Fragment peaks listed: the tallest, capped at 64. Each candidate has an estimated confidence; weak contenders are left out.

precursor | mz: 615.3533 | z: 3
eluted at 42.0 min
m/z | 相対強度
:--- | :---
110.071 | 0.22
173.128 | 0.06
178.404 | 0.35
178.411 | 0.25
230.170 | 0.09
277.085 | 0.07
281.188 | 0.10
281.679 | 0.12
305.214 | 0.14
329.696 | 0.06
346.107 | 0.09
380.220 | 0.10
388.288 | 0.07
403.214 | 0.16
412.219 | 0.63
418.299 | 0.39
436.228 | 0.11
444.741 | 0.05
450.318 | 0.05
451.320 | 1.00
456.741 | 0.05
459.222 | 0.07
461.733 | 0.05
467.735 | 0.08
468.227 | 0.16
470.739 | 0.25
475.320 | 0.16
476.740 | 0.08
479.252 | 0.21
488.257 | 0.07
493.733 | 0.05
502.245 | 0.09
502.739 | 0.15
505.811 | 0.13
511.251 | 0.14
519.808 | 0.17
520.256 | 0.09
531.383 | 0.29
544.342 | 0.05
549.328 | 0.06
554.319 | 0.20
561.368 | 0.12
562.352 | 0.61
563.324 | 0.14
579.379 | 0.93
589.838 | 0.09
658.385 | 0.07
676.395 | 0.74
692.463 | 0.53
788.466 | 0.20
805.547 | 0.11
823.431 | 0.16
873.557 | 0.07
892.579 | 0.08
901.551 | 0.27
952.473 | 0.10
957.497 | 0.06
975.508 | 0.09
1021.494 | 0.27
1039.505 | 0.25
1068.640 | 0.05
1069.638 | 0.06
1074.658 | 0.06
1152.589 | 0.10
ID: (+304.21)-IGSNM(+15.99)ESLLQK(+304.21) (confidence 99%)
Formula: C67[13C]14H140N16[15N]4O25S
Mass error: +0.6 ppm
Bonds covered: 10 of 10
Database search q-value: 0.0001
Protein match: Protein TASOR (TASOR, Q9UK61)
Position in protein: 440-450
Fragment matches: [(451.320, "y1 +K(+304.21)"), (579.379, "y2 +Q"), (692.463, "y3 +L"), (805.547, "y4 +L"), (892.579, "y5 +S"), (418.299, "b1 +(+304.21)-I"), (475.320, "b2 +G"), (562.352, "b3 +S"), (676.395, "b4 +N"), (823.431, "b5 +M(+15.99)"), (952.473, "b6 +E"), (1039.505, "b7 +S"), (1152.589, "b8 +L"), (561.368, "y2-H2O"), (281.679, "y2-NH3²⁺"), (544.342, "b3-H2O"), (658.385, "b4-H2O"), (975.508, "b7-CH4SO"), (1021.494, "b7-H2O"), (277.085, "int(M(+15.99)E)"), (305.214, "intact tag")]

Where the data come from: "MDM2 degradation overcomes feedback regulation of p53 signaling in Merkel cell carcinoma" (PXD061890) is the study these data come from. The sample was sourced from Homo sapiens. enzyme=trypsin. Instrument: Orbitrap Fusion Lumos; fragmentation: HCD.